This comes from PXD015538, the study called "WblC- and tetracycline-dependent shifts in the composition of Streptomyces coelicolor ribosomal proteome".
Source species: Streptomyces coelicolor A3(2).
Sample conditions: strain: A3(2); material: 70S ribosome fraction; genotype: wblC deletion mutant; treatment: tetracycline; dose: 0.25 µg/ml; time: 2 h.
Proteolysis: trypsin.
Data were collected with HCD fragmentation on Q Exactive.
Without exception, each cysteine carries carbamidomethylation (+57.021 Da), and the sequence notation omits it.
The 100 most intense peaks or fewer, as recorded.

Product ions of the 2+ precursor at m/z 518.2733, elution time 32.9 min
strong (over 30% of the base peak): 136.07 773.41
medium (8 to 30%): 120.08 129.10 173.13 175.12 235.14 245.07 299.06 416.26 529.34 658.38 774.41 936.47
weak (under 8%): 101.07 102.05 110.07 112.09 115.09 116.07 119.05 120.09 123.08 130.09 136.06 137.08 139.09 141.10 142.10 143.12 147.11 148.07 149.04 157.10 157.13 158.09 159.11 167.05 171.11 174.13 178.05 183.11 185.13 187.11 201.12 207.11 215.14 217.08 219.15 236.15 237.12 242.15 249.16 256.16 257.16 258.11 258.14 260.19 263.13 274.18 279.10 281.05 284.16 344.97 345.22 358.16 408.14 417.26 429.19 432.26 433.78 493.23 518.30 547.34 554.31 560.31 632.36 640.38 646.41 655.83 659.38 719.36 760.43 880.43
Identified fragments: y(1) 175.12, y(2) 274.18, y(3) 345.22, y(4) 416.26, y(5) 529.34, y(6) 658.38, y(7) 773.41, y(8) 936.47, b(2) 263.13, y(1)-NH3 158.09, y(2)-NH3 257.16, y(6)-H2O 640.38, a(2) 235.14, int AV-CO 143.12, int IA-CO 157.13, int AV 171.11, int IA 185.13, int DE-CO 217.08, int AAV 242.15, int DE 245.07, int IAA 256.16, int YD 279.10, int DEI 358.16, int YDE 408.14, int DEIA 429.19, imm(E) 102.05, imm(R-NH3) 112.09, imm(Y) 136.07, imm(Y) isotope 137.08, a(2) isotope 236.15, y(4) isotope 417.26, y(6) isotope 659.38, y(7) isotope 774.41
What it could be:
1) VYDEIAAVR - 99%
Calculated mass: 1034.5397 Da
Mass error: -7.3 ppm
From protein: Deoxyribose-phosphate aldolase (SCO4914, Q9AD83)
Observed mass: 1034.532 Da
Stretches of unproven order: none